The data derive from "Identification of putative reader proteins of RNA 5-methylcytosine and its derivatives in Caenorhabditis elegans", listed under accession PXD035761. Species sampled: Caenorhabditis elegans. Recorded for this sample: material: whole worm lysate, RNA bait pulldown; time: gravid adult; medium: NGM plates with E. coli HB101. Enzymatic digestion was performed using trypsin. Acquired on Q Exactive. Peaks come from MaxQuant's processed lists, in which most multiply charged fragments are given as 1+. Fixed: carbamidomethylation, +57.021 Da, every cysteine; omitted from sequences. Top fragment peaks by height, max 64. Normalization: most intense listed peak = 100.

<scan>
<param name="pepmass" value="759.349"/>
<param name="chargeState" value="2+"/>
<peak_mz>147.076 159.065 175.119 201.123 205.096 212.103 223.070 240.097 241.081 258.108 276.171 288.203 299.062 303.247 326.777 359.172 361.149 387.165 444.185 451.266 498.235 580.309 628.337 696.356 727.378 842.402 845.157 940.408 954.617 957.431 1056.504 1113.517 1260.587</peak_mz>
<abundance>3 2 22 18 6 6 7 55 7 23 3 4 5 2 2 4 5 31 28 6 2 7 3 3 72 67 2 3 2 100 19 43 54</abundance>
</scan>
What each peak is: 175.119 y1 +R | 288.203 y2 +L | 451.266 y3 +Y | 580.309 y4 +E | 727.378 y5 +F | 842.402 y6 +N(+0.98) | 957.431 y7 +D | 1056.504 y8 +V | 1113.517 y9 +G | 1260.587 y10 +F | 258.108 b2 +EQ | 940.408 y7-NH3 | 240.097 b2-H2O | 241.081 b2-NH3 | 387.165 b3-H2O | 444.185 b4-H2O | 205.096 internal-FG
Ranked matches:
1) EQFGVDN(+0.98)FEYLR - 99%
PTMs: deamidation on N7; Calculated mass: 1516.6834 Da; Share of listed intensity explained: 89%; From protein: 1-phosphatidylinositol-5-phosphate 4-kinase (ppk-2, Q9BL73); Neutral mass: 1516.683 Da; Order not shown by the fragments: E1-Q2